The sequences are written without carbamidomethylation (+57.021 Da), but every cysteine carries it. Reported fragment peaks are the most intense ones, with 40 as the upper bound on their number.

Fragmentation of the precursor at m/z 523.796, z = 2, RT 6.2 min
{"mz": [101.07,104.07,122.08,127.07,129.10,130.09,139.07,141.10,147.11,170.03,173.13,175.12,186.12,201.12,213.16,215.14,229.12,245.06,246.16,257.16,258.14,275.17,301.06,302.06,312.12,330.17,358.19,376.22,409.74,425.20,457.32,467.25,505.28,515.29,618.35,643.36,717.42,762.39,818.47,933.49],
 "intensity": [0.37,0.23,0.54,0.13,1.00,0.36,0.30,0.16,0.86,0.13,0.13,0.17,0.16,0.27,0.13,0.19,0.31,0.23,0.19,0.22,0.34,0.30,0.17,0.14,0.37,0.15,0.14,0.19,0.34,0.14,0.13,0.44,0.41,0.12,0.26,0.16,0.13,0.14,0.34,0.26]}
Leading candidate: IDTVKNTQK
Confidence in the match: firm, 99%
PTMs: none
Monoisotopic mass: 1045.5768 Da
Backbone bonds with an ion: 7 of 8
Neutral mass: 1045.577 Da
Order not shown by the fragments: K5-N6
Matched peaks: 101.07: immonium Q; 129.10: y1-H2O; 130.09: y1-NH3; 147.11: y1; 201.12: a2; 229.12: b2; 257.16: y2-H2O; 258.14: y2-NH3; 275.17: y2; 330.17: b3; 376.22: y3; 409.74: y7²⁺; 467.25: y8²⁺; 515.29: prec-NH3²⁺; 618.35: y5; 717.42: y6; 818.47: y7; 933.49: y8

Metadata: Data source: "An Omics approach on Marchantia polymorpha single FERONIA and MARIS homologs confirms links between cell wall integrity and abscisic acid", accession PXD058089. Organism(s): Marchantia polymorpha. Sample conditions: run type: fraction series; material: thallus with rhizoids; pooled conditions: Tak-1, Tak-2, Mpfer-1, Mpmri-1; extract: strong cation exchange fractionation; fraction: SCX fraction 6. Digestion: trypsin. Setup: Q Exactive Plus, HCD.